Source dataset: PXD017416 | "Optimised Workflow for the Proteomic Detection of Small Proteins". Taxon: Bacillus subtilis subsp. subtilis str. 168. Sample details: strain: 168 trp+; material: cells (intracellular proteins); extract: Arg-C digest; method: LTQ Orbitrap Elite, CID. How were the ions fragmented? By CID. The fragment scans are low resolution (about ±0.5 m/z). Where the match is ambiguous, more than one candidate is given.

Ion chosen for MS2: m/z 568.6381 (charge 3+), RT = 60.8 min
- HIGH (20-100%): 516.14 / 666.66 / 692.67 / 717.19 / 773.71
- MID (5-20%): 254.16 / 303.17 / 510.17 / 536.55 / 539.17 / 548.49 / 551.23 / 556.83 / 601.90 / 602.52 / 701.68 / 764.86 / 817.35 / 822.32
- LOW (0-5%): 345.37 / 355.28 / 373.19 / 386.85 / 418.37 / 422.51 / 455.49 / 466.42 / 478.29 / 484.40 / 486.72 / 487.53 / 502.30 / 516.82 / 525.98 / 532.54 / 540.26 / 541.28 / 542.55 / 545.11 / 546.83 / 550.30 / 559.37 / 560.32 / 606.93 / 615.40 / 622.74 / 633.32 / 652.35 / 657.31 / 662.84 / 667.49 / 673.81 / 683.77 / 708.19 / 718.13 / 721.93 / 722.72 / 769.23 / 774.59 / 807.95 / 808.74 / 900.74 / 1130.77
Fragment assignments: y2 = 303.17, y8²⁺ = 486.72, y9²⁺ = 536.55, y10²⁺ = 601.90, y11²⁺ = 666.66, y12²⁺ = 717.19, y13²⁺ = 773.71, y13³⁺ = 516.14, y14²⁺ = 817.35, y14³⁺ = 545.11, b4 = 373.19, b5 = 502.30, b13²⁺ = 701.68, y13-H2O³⁺ = 510.17, y14-H2O²⁺ = 807.95, y14-H2O³⁺ = 539.17, b3-H2O = 254.16
Candidates, best first: {"ASLTEMVEAILKDQR": 0.99}
Elemental formula: C72H126N20O25S | Theoretical neutral mass: 1702.8924 Da | Share of listed intensity explained: 72% | From protein: Malate dehydrogenase (mdh, P49814) | Protein's organism: Bacillus subtilis | Observed mass: 1702.892 Da